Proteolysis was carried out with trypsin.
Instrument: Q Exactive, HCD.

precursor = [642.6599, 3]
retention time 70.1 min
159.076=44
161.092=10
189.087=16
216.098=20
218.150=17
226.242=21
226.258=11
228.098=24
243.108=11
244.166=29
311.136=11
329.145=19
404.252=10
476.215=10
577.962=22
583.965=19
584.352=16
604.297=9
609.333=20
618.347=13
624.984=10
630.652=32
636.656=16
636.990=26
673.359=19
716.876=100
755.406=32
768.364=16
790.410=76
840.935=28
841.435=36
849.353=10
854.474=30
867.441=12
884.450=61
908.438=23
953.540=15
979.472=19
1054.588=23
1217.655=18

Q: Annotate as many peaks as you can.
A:
218.15 y2+
404.25 y4+
618.35 y6+
755.41 y7+
854.47 y8+
953.54 y9+
1054.59 y10+
1217.66 y11+
609.33 y11++
673.36 y12++
716.88 y13++
790.41 y14++
840.94 y15++
884.45 y16++
159.08 b2+
228.10 b3-H2O+
329.15 b4-H2O+
476.22 b5-H2O+
636.66 precursor-H2O+++
636.99 precursor-NH3+++
161.09 internal TS-CO
189.09 internal TS
216.10 internal SQ
841.44 y15++ isotope

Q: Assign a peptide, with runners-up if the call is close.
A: GTSTFSQYTVVHDVSVAK
How sure: 99%

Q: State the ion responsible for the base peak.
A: That's y13++ at m/z 716.876, in other words the last 13 residues (SQYTVVHDVSVAK), charge 2+.